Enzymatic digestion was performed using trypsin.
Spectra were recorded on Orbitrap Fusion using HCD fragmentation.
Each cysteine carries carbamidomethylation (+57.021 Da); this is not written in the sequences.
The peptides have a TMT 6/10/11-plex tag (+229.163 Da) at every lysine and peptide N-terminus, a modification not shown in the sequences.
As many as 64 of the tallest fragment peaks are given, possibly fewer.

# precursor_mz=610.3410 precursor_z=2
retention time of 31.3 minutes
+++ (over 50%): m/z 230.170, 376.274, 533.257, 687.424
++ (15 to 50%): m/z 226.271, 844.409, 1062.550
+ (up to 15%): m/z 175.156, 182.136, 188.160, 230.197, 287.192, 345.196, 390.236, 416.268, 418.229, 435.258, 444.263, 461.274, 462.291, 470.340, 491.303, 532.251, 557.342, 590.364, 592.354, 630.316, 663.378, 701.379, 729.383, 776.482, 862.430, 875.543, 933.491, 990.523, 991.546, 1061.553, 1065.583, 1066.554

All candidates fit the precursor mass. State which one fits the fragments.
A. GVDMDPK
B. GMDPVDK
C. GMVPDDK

The answer is B.

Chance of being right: 99%
Fragment annotation:
whole tag 230.170
b1 287.192
y1 376.274
a2 390.236
b2 418.229
y2 491.303
b3 533.257
y3 590.364
b4 630.316
y4 687.424
b5 729.383
b6 844.409
y6 933.491